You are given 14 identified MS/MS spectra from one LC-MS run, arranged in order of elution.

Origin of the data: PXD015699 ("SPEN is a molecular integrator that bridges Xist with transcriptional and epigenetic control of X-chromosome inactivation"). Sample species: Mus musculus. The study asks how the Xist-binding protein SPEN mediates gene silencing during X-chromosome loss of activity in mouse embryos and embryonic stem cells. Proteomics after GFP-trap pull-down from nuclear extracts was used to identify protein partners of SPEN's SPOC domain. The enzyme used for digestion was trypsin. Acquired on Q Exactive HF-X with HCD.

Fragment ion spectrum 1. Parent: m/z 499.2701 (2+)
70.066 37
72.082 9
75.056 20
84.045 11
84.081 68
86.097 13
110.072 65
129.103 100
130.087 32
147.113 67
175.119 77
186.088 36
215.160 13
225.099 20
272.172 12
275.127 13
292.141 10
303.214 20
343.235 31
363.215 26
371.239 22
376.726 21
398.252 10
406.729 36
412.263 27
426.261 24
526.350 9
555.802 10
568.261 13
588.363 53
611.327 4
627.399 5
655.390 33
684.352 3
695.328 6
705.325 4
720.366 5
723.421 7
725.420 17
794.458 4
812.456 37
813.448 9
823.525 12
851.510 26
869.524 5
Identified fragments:
mz,ion
175.119,y_1 +R
303.214,y_2 +K
588.363,y_4 +WV
725.420,y_5 +H
363.215,y_5^2+
812.456,y_6 +S
406.729,y_6^2+
186.088,b_2 +GQ
695.328,b_6
72.082,imm. V
84.045,imm. Q-NH3
84.081,imm. K-NH3
110.072,imm. H
Likeliest peptide: GQSHWVKR - 0.99
Mods: none; Monoisotopic mass: 996.5253 Da; Bond coverage: 5 of 7; Observed mass: 996.526 Da
Apparently also in the isolation window: RQIKEPVK (2+), giving y_1 147.113, y_3 343.235, b_3 398.252, b_4 526.350, b_5 655.390, b_7 851.510

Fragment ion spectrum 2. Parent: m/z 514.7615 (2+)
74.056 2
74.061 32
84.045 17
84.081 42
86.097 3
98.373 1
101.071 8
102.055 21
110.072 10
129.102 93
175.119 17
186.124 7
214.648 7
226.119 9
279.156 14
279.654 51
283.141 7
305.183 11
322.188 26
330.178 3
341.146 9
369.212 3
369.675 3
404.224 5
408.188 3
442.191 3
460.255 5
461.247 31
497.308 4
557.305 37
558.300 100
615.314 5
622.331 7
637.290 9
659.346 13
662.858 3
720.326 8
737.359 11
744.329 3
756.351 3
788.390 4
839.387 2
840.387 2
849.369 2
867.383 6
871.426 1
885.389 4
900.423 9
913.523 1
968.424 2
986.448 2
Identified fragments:
mz,ion
175.119,y_1 +R
322.188,y_2 +F
622.331,y_5 +GKD
737.359,y_6 +D
900.423,y_7 +Y
720.326,y_6-NH3
84.081,imm. K-NH3
Likeliest peptide: KYDGKDFR - 0.90
Mods: none; Monoisotopic mass: 1027.5087 Da; Bond coverage: 5 of 7; Observed mass: 1027.508 Da
Apparently also in the isolation window: EGKPQDTETPGQTR (3+), giving y_3 404.224, y_4 461.247, y_5 558.300, y_6 659.346, b_7 756.351, y_7 788.390, b_9 986.448

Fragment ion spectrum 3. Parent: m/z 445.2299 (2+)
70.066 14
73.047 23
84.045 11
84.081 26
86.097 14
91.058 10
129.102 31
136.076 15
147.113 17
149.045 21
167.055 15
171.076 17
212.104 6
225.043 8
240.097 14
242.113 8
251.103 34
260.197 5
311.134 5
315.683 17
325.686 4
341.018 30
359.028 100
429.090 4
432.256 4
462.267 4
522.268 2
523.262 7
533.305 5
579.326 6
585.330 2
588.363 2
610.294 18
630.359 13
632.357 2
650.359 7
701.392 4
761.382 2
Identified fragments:
mz,ion
147.113,y_1 +K
432.256,y_3 +RE
579.326,y_4 +F
650.359,y_5 +A
325.686,y_5^2+
240.097,b_2 +[Gln->pyro-Glu]-QQ
311.134,b_3 +A
129.102,y_1-H2O
632.357,y_5-H2O
761.382,y_6-NH3
84.045,a_1
212.104,a_2
84.081,imm. K-NH3
Likeliest peptide: [Gln->pyro-Glu]-QQAFREK - 0.90
Mods: cyclisation to pyroglutamate on the N-terminus; Monoisotopic mass: 888.4454 Da; Bond coverage: 4 of 6; Observed mass: 888.445 Da

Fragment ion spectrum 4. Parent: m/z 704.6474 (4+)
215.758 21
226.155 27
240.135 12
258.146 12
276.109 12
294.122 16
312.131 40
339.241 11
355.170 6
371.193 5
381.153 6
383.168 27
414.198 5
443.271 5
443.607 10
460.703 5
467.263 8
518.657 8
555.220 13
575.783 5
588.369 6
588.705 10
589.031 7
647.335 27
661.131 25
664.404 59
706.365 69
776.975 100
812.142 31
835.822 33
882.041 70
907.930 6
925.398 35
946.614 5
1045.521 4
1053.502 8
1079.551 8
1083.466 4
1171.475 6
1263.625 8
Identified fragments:
mz,ion
664.404,y_12^2+
443.271,y_12^3+
776.975,y_14^2+ +PK
882.041,y_16^2+ +PI
588.369,y_16^3+
661.131,y_25^4+
312.131,b_3 +SSH
383.168,b_4 +A
555.220,b_6 +GD
925.398,b_10
1053.502,b_11 +K
575.783,b_12^2+ +P
1263.625,b_13 +I
226.155,y_2-H2O
294.122,b_3-H2O
355.170,a_4
240.135,EK-H2O internal
258.146,EK internal
339.241,KPI internal
371.193,VAAE internal
381.153,HAGD internal
588.705,y_16^3+ 13C
Likeliest peptide: SSHAGDVAAEKPIPKPPPAKPSRPRPK - 0.90
Mods: none; Monoisotopic mass: 2814.5617 Da; Bond coverage: 9 of 26; Observed mass: 2814.560 Da

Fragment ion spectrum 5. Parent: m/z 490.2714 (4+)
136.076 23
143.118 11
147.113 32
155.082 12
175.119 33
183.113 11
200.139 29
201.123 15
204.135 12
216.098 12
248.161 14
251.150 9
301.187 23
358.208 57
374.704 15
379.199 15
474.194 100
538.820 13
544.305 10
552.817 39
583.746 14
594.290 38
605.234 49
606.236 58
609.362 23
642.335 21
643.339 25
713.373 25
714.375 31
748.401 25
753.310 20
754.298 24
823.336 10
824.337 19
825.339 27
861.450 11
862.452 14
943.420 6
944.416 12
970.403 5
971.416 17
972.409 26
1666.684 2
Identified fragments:
mz,ion
147.113,y_1 +K
248.161,y_2 +T
379.199,y_3 +M
594.290,y_5 +SQ
552.817,b_10^2+
609.362,b_11^2+ +I
544.305,b_10-NH3^2+
200.139,a_2
Likeliest peptide: NLKEGGHRVLIFSQMTK - 0.90
Mods: none; Monoisotopic mass: 1957.0568 Da; Bond coverage: 6 of 16; Observed mass: 1957.056 Da

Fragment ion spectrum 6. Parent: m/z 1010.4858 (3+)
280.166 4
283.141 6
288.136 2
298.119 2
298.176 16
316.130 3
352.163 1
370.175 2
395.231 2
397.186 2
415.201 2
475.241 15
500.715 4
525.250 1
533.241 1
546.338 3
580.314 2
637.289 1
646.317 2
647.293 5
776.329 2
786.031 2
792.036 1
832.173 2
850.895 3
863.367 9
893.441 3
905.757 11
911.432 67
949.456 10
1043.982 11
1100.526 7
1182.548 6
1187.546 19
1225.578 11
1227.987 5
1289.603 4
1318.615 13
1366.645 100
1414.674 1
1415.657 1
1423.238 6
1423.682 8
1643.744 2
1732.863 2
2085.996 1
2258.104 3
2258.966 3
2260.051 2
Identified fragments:
mz,ion
475.241,y_3 +YHR
647.293,y_5 +GD
776.329,y_6 +E
863.367,y_7 +S
500.715,y_8^2+ +H
637.289,y_11^2+ +SSV
1643.744,y_15
1043.982,y_19^2+
1100.526,y_20^2+ +L
1225.578,y_22^2+ +SY
1289.603,y_23^2+ +Q
1366.645,y_25^2+ +PG
911.432,y_25^3+
298.176,b_3 +SPI
395.231,b_4 +P
580.314,b_6 +GQ
1414.674,y_26-NH3^2+
280.166,b_3-H2O
283.141,PGQ internal
370.175,PGQS internal
646.317,PGQSYL internal
Likeliest peptide: SPIPGQSYLGTERPSSVSSVHSEGDYHR - 0.90
Mods: none; Monoisotopic mass: 3028.4275 Da; Bond coverage: 13 of 27; Observed mass: 3028.436 Da

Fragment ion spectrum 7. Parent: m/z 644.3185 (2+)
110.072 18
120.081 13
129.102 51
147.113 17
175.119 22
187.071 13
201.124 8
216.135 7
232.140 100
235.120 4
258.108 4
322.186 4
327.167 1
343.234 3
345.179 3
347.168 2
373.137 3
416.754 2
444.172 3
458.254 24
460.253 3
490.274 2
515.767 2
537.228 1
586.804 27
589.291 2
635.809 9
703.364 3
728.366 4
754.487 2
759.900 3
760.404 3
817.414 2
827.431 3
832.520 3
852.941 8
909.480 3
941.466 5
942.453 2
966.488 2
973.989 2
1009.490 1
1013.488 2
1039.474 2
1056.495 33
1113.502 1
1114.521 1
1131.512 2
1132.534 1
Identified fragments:
mz,ion
175.119,y_1 +R
232.140,y_2 +G
347.168,y_3 +D
460.253,y_4 +L
589.291,y_5 +E
458.254,y_8^2+ +AVR
515.767,y_9^2+ +D
586.804,y_11^2+ +AA
187.071,b_2 +DA
258.108,b_3 +A
373.137,b_4 +D
444.172,b_5 +A
941.466,b_9
1056.495,b_10 +D
728.366,y_6-NH3
827.431,y_7-NH3
1039.474,b_10-NH3
635.809,prec-NH3^2+
Likeliest peptide: DAADAVRELDGR - 0.99
Mods: none; Monoisotopic mass: 1286.6215 Da; Bond coverage: 10 of 11; Observed mass: 1286.622 Da

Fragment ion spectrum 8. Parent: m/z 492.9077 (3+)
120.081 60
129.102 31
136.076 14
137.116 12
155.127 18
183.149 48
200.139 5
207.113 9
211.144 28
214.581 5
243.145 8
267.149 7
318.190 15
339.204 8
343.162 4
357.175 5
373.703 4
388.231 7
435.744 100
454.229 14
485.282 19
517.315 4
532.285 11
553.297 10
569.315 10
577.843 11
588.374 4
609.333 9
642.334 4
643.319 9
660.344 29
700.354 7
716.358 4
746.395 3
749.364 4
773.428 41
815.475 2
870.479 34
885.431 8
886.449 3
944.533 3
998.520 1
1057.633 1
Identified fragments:
mz,ion
569.315,y_5
700.354,y_6 +M
885.431,y_8 +GQ
998.520,y_9 +I
120.081,imm. F
Likeliest peptide: MAEFIGQMGTVHR - 0.90
Mods: none; Monoisotopic mass: 1475.7013 Da; Bond coverage: 4 of 12; Observed mass: 1475.701 Da

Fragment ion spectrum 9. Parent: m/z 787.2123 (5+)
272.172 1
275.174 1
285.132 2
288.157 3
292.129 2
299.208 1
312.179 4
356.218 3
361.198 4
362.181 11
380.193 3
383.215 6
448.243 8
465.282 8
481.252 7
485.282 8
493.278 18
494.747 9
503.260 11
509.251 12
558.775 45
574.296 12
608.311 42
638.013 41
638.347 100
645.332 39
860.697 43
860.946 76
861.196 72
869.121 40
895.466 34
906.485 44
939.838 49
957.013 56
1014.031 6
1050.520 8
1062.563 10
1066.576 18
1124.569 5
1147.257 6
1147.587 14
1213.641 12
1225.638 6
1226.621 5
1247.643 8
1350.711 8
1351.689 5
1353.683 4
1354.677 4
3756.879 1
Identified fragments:
mz,ion
574.296,y_6
645.332,y_7 +A
895.466,y_9 +HI
448.243,y_9^2+
1225.638,y_12 +TQT
1353.683,y_13 +Q
906.485,y_25^3+
1147.257,y_32^3+
356.218,b_3 +LIE
493.278,b_4 +H
494.747,b_9^2+
558.775,b_10^2+ +Q
608.311,b_11^2+ +V
1350.711,y_25-NH3^2+
465.282,a_4
362.181,IEH-H2O internal
380.193,IEH internal
1147.587,y_32^3+ 13C
1354.677,y_13 13C
Likeliest peptide: LIEHPSSSHQVLSEIRPQAIEQVQTQTHIASGPASR - 0.90
Mods: none; Monoisotopic mass: 3931.0300 Da; Bond coverage: 10 of 35; Observed mass: 3931.025 Da

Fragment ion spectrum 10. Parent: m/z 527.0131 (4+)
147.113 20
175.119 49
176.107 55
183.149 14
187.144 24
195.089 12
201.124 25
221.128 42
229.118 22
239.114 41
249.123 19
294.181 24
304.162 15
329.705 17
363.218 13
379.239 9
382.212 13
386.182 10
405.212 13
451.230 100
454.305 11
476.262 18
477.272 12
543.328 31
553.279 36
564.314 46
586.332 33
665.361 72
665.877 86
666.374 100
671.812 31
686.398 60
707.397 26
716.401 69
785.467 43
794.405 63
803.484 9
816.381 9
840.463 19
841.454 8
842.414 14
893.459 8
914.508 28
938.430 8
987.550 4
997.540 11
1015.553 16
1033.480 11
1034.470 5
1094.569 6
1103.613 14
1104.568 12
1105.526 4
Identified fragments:
mz,ion
147.113,y_1 +K
294.181,y_2 +F
553.279,y_4 +MQ
382.212,y_6^2+ +PL
239.114,b_2 +TH
386.182,b_3 +F
671.812,b_12^2+
405.212,y_3-NH3
794.405,y_14-NH3^2+
Likeliest peptide: THFDPMGIRTDAPLMQFK - 0.90
Mods: none; Monoisotopic mass: 2104.0234 Da; Bond coverage: 6 of 17; Observed mass: 2104.023 Da
Apparently also in the isolation window: FTARPLVETIFER (3+), giving y_1 175.119, b_2 249.123, y_2 304.162, y_3 451.230, b_4 476.262, y_4 564.314, y_5 665.361, b_6 686.398, b_7 785.467, b_8 914.508, b_9 1015.553, y_9 1103.613

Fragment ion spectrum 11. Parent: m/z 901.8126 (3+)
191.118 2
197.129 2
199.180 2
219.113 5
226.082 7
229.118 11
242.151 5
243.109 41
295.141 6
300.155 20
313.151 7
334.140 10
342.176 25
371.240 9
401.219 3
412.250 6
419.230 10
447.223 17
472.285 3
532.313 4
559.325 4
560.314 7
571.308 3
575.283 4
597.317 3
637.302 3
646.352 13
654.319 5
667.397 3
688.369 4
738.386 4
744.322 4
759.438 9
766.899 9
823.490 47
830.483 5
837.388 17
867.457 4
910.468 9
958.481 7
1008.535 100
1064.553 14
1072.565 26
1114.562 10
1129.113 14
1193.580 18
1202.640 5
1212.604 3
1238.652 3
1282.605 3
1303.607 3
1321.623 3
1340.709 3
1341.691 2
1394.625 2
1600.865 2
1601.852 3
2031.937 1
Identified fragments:
mz,ion
823.490,y_8
412.250,y_8^2+
646.352,y_12^2+
738.386,y_14^2+ +PS
766.899,y_15^2+ +G
910.468,y_18^2+ +SSL
1008.535,y_20^2+ +PV
1072.565,y_21^2+ +Q
1129.113,y_22^2+ +L
1202.640,y_23^2+ +F
229.118,b_2 +LD
300.155,b_3 +A
447.223,b_4 +F
560.314,b_5 +L
688.369,b_6 +Q
867.457,b_8-NH3
419.230,a_4
532.313,a_5
191.118,AF-CO internal
197.129,PV internal
219.113,AF internal
242.151,LQ internal
295.141,PSQ-H2O internal
313.151,PSQ internal
334.140,DAF internal
Likeliest peptide: LDAFLQPVSSLGPSQPQDPAPVRGAR - 0.90
Mods: none; Monoisotopic mass: 2702.4140 Da; Bond coverage: 10 of 25; Observed mass: 2702.416 Da

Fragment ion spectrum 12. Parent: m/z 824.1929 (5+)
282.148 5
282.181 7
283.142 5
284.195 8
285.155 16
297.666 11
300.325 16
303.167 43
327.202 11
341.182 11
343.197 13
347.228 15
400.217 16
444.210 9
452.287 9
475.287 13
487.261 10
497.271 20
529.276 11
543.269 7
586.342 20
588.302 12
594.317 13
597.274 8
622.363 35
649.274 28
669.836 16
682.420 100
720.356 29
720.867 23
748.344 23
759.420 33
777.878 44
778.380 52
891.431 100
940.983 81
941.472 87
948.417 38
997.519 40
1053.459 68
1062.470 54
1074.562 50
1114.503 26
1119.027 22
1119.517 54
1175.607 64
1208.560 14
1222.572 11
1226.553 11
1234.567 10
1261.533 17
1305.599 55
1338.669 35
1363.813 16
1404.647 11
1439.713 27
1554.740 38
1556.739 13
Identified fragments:
mz,ion
347.228,y_3 +ISK
475.287,y_4 +Q
622.363,y_5 +F
759.420,y_6 +H
1074.562,y_9 +SDL
1175.607,y_10 +T
588.302,y_10^2+
1338.669,y_11 +Y
669.836,y_11^2+
1439.713,y_12 +T
720.356,y_12^2+
1554.740,y_13 +D
777.878,y_13^2+
891.431,y_15^2+ +NL
940.983,y_16^2+ +V
997.519,y_17^2+ +L
303.167,b_3 +SKS
400.217,b_4 +P
497.271,b_5 +P
594.317,b_6 +P
297.666,b_6^2+
1062.470,b_19^2+
1119.027,b_20^2+ +L
529.276,y_9-NH3^2+
285.155,b_3-H2O
1053.459,b_19-H2O^2+
1556.739,b_28-H2O^2+
327.202,LVN internal
343.197,QTL internal
444.210,EAKD internal
778.380,y_13^2+ 13C
Likeliest peptide: SKSPPPPEEEAKDEEEDQTLVNLDTYTSDLHFQISK - 0.90
Mods: none; Monoisotopic mass: 4115.9335 Da; Bond coverage: 16 of 35; Observed mass: 4115.928 Da

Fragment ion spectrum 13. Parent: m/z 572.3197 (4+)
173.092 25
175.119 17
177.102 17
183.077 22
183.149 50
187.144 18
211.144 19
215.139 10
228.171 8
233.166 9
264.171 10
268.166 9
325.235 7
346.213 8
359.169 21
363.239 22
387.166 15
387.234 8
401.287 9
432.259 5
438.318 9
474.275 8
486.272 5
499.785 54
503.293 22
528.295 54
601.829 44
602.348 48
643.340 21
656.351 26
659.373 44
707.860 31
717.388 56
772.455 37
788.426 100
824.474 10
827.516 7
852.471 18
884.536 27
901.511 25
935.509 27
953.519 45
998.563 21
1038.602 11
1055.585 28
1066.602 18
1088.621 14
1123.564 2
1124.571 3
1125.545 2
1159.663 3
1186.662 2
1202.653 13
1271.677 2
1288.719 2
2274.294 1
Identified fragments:
mz,ion
432.259,y_3 +REK
503.293,y_4 +A
717.388,y_6 +DV
788.426,y_7 +A
901.511,y_8 +I
998.563,y_9 +P
499.785,y_9^2+
1055.585,y_10 +G
528.295,y_10^2+
1202.653,y_11 +F
601.829,y_11^2+
486.272,b_9^2+
183.077,b_2-H2O
387.166,b_4-H2O
656.351,b_6-H2O
852.471,b_8-H2O
953.519,b_9-H2O
1066.602,b_10-H2O
1271.677,b_12-NH3
173.092,a_2
183.149,PI-CO internal
187.144,TI-CO internal
211.144,PI internal
215.139,TI internal
268.166,GPI internal
Likeliest peptide: EAGFLRPVTIFGPIADVAREK - 0.90
Mods: none; Monoisotopic mass: 2285.2532 Da; Bond coverage: 9 of 20; Observed mass: 2285.250 Da

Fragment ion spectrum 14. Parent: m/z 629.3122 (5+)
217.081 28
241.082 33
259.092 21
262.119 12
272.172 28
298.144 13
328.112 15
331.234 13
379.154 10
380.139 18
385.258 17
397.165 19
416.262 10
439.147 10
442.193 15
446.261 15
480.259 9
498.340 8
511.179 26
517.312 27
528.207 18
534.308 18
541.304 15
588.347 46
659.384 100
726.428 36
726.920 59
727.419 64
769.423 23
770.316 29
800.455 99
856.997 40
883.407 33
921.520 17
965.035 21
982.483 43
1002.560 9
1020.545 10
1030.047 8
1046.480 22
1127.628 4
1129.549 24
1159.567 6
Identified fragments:
mz,ion
331.234,y_3 +ALK
446.261,y_4 +D
769.423,y_7 +SHV
726.920,y_13^2+
800.455,y_14^2+ +F
856.997,y_15^2+ +I
921.520,y_16^2+ +E
965.035,y_17^2+ +S
397.165,b_3 +QMH
528.207,b_4 +M
1020.545,y_18-H2O^2+
379.154,b_3-H2O
380.139,b_3-NH3
511.179,b_4-NH3
534.308,PLSHV internal
727.419,y_13^2+ 13C
Likeliest peptide: QMHMIGEEEESEIFGLRFPLSHVDALK - 0.90
Mods: none; Monoisotopic mass: 3141.5263 Da; Bond coverage: 10 of 26; Observed mass: 3141.525 Da
Apparently also in the isolation window: VLAEQPSAADFVAATLQR (3+), giving y_3 416.262, y_4 517.312, y_5 588.347, y_6 659.384, b_10 982.483, b_11 1129.549